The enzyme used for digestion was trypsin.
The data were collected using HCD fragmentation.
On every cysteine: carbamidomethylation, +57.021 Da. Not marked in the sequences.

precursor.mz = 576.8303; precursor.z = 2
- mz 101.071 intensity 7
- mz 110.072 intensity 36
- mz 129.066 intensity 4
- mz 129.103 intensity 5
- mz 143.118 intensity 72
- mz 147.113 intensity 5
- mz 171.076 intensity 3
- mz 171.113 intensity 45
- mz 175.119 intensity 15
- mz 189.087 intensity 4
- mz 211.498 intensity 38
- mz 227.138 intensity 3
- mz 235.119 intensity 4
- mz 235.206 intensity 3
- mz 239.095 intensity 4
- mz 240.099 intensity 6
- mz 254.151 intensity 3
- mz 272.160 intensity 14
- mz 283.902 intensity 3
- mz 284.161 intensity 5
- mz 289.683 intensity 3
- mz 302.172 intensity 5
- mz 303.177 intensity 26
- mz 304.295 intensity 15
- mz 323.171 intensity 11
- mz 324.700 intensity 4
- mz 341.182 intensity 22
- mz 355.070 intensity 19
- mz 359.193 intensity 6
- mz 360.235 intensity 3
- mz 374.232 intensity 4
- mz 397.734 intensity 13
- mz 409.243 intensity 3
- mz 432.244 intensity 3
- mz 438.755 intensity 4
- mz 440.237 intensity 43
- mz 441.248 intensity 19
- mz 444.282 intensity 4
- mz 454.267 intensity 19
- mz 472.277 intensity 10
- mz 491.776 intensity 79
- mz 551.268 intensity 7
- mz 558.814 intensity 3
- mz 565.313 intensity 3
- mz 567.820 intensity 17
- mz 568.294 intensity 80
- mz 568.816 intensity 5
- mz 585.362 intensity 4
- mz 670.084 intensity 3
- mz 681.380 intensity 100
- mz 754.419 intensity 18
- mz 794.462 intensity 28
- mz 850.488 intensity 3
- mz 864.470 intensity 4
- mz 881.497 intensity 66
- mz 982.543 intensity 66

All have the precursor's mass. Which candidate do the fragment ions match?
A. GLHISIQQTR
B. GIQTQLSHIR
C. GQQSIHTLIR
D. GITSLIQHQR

Best fit: D
b and y ions matched to peaks: 4 for A, 4 for B, 1 for C and 16 for D.

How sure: very high
Ion assignments: 175.119 y1, 303.177 y2, 440.237 y3, 568.294 y4, 681.380 y5, 794.462 y6, 397.734 y6^2, 881.497 y7, 441.248 y7^2, 982.543 y8, 491.776 y8^2, 171.113 b2, 272.160 b3, 359.193 b4, 472.277 b5, 585.362 b6, 551.268 y4-NH3, 864.470 y7-NH3, 432.244 y7-H2O^2, 254.151 b3-H2O, 341.182 b4-H2O, 454.267 b5-H2O, 143.118 a2, 444.282 a5, 567.820 p-H2O^2, 171.076 int(TS-H2O), 189.087 int(TS), 284.161 int(ITS-H2O), 302.172 int(ITS), 101.071 Imm-Q, 110.072 Imm-H